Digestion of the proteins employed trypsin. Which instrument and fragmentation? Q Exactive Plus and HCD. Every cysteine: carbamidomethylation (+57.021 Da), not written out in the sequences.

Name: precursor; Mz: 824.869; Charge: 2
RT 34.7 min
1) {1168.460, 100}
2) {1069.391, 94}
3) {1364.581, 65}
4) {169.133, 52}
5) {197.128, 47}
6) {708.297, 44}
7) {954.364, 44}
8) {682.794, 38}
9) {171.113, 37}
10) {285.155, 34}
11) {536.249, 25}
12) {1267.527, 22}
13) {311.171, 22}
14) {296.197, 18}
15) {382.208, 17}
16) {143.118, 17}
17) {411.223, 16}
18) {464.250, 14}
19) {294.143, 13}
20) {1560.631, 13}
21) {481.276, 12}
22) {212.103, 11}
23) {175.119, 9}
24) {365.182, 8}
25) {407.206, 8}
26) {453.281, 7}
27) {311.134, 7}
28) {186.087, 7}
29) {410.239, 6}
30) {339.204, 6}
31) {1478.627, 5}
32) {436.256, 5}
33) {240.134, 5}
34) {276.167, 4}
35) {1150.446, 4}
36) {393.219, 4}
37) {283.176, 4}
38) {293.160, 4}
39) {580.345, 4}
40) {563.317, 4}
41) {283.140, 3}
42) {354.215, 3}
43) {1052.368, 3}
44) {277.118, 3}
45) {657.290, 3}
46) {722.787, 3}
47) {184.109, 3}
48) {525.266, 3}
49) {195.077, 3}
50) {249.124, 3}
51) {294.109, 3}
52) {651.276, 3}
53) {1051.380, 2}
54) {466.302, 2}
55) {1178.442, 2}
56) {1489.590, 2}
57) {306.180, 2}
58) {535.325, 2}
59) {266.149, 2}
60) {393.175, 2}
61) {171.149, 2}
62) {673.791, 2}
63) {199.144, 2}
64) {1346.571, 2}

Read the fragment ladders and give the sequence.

At charge 2+, a precursor m/z of 824.869 gives a neutral mass of 1647.723 Da.

Here is the y series, read from the C-terminus and starting from water plus a proton (19.018):
y1 175.119: +156.101 = R
y2 276.167: +101.048 = T
y3 407.206: +131.039 = M
y4 536.249: +129.043 = E
y5 651.276: +115.027 = D
y6 708.297: +57.021 = G
y8 954.364: +246.067 = a gap that may be D + M (this step gives no order)
y9 1069.391: +115.027 = D
y10 1168.460: +99.069 = V
y11 1267.527: +99.067 = V
y12 1364.581: +97.054 = P
y13 1478.627: +114.046 = N
The gap from the last y ion to the whole peptide (MH+) is 170.10, which corresponds to a gap that may be A + V, or G + L/I (this step gives no order)

b ladder, read from the N-terminal end, beginning with a proton (1.007):
b2 171.113: +170.106 = a gap that may be A + V, or G + L/I (this step gives no order)
b3 285.155: +114.042 = N
b4 382.208: +97.053 = P
b5 481.276: +99.068 = V
b6 580.345: +99.069 = V

Putting the steps together: [170.106 Da]NPVVD[246.067 Da]GDEMTR. This is not a full sequence.

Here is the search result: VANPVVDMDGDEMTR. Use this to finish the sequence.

VA accounts for the 170.106 gap (calc. 170.106).
MD accounts for the 246.067 gap (calc. 246.067).
The whole peptide comes to 1647.723 Da, against 1647.723 measured.

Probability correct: 99%
Ions assigned: 143.118 [a2] | 169.133 [internal PV-CO] | 171.113 [b2] | 171.149 [internal VV-CO] | 175.119 [y1] | 184.109 [internal NP-CO] | 186.087 [internal AN] | 197.128 [internal PV] | 199.144 [internal VV] | 212.103 [internal NP] | 276.167 [y2] | 283.140 [internal ANP] | 285.155 [b3] | 296.197 [internal PVV] | 311.171 [internal NPV] | 354.215 [a4] | 365.182 [b4-NH3] | 382.208 [b4] | 407.206 [y3] | 410.239 [internal NPVV] | 411.223 [internal PVVD] | 453.281 [a5] | 464.250 [b5-NH3] | 481.276 [b5] | 536.249 [y4] | 563.317 [b6-NH3] | 580.345 [b6] | 651.276 [y5] | 657.290 [internal PVVDMD] | 673.791 [y12-H2O 2+] | 682.794 [y12 2+] | 708.297 [y6] | 954.364 [y8] | 1051.380 [y9-H2O] | 1052.368 [y9-NH3] | 1069.391 [y9] | 1150.446 [y10-H2O] | 1168.460 [y10] | 1267.527 [y11] | 1346.571 [y12-H2O] | 1364.581 [y12] | 1478.627 [y13]